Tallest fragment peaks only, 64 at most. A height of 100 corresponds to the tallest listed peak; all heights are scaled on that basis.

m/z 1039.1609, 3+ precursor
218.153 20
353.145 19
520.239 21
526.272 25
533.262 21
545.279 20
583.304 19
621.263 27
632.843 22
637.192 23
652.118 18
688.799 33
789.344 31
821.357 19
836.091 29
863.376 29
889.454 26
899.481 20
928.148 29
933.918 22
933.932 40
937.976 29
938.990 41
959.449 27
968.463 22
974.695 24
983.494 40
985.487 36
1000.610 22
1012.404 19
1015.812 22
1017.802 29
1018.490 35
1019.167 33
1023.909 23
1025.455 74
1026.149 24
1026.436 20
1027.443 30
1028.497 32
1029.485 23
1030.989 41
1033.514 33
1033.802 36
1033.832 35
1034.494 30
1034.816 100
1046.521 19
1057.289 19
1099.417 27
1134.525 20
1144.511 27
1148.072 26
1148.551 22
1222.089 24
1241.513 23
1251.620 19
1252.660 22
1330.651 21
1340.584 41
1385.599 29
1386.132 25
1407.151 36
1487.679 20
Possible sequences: {"C[+71.0371]KLEEM[+15.9949]GFTDVGPENKPVSVQETYEAK": "90%"}
PTMs: propionamide on C1 and oxidation on M6
Formula: C134H211N33O48S2
Theoretical neutral mass: 3114.4526 Da
Observed mass: 3114.461 Da
Matched peaks: 218.153 y2, 545.279 b4, 621.263 b10^2, 821.357 b6, 937.976 y17^2, 1025.455 b8, 1148.072 y21^2, 1241.513 b10, 1340.584 b11, 1407.151 y25^2

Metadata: In terms of species, the sample is from Homo sapiens. Conditions of this sample: material: cerebral cortex; clinical group: Alzheimer disease; extract: sarkosyl-insoluble fraction. Cleavage enzyme: trypsin. Acquired on timsTOF Pro.